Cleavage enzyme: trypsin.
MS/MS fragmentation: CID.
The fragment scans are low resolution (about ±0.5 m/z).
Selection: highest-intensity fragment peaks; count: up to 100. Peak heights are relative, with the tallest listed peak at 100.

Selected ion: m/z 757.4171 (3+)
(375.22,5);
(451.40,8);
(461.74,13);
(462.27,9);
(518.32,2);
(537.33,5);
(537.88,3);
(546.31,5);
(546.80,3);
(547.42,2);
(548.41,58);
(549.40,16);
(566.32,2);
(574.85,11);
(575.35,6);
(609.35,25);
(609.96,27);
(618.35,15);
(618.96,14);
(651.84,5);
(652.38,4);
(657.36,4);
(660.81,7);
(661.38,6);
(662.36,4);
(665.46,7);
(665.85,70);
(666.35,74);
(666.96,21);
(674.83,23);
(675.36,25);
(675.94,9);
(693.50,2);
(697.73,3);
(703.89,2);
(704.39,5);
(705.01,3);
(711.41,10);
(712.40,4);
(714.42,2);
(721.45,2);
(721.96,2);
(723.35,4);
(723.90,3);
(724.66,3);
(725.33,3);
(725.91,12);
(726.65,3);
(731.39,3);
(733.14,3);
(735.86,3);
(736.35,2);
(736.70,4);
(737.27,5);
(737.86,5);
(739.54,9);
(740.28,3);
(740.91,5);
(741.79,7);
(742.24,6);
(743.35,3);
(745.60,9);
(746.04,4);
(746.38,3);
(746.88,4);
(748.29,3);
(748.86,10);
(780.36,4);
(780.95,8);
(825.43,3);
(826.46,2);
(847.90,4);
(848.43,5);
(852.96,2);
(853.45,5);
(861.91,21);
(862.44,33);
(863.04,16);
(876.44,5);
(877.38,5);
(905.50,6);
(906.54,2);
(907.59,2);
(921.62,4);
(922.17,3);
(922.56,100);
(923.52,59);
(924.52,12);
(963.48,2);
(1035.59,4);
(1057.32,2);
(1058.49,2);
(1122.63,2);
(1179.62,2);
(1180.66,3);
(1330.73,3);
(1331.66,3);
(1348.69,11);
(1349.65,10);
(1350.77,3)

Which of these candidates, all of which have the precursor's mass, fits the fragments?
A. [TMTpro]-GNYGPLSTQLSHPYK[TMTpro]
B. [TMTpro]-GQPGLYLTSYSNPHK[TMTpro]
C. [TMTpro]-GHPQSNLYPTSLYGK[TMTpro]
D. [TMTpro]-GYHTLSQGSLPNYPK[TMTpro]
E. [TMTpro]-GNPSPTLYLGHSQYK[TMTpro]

D, sequence [TMTpro]-GYHTLSQGSLPNYPK[TMTpro].

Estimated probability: 99%
What each peak is: 451.40 y1; 461.74 y5 2+; 548.41 y2; 549.40 y2 isotope; 574.85 b8 2+; 609.35 b9-H2O 2+; 618.35 b9 2+; 665.85 b10-H2O 2+; 674.83 b10 2+; 711.41 y3; 712.40 y3 isotope; 825.43 y4; 862.44 b13 2+; 876.44 b5; 922.56 y5; 923.52 y5 isotope; 963.48 b6; 1035.59 y6; 1122.63 y7; 1179.62 y8; 1348.69 b10; 1349.65 b10 isotope